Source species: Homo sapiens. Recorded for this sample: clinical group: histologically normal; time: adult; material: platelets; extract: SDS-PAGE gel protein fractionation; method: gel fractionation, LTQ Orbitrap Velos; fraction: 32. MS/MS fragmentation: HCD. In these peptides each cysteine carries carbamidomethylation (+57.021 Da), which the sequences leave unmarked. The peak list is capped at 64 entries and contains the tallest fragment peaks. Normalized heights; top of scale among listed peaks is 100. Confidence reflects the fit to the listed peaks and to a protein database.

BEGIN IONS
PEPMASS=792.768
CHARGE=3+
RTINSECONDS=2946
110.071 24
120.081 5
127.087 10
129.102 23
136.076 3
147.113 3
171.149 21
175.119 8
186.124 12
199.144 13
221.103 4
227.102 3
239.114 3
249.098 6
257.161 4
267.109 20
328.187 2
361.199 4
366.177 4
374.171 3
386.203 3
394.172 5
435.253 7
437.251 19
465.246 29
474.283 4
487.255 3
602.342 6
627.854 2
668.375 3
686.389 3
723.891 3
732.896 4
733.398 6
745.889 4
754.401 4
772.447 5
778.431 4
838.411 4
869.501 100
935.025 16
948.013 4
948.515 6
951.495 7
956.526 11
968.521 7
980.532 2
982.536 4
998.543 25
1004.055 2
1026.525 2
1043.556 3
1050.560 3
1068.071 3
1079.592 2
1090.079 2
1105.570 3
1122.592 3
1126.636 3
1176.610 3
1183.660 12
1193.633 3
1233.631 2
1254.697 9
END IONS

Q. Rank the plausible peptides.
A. VVEHPEFLK[Carbamyl]AGKEPGLQIWR [98%]

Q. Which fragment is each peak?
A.
- immonium H, 110.071
- immonium F, 120.081
- a2, 171.149
- y1, 175.119
- int GK, 186.124
- b2, 199.144
- int PE, 227.102
- int EH-CO, 239.114
- int EH-H2O, 249.098
- int AGK, 257.161
- int EH, 267.109
- b3, 328.187
- y2, 361.199
- int VEH, 366.177
- int PEF, 374.171
- int AGKE, 386.203
- y7++, 435.253
- a4, 437.251
- b4, 465.246
- y3, 474.283
- int PEFL, 487.255
- y4, 602.342
- y11++, 627.854
- b13-NH3++, 745.889
- b13++, 754.401
- y6, 772.447
- b7, 838.411
- y7, 869.501
- y16-NH3++, 948.013
- y16-NH3++ M+1, 948.515
- b8, 951.495
- y16++, 956.526
- y8-H2O, 980.532
- y8, 998.543
- b9-NH3, 1105.570
- b9, 1122.592
- y9, 1126.636
- b10-NH3, 1176.610
- y10, 1183.660
- b10, 1193.633
- b11-NH3, 1233.631
- y11, 1254.697

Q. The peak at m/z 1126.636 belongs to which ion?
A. m/z 1126.636 represents y9, namely the last 9 residues (KEPGLQIWR), charge 1+.

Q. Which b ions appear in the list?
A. b2, b3, b4, b7, b8, b9, b10 and b13.

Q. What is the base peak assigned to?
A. For m/z 869.501, the assignment is y7: the last 7 residues (PGLQIWR), charge 1+.

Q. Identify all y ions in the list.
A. y1, y2, y3, y4, y6, y7, y8, y9, y10, y11 and y16.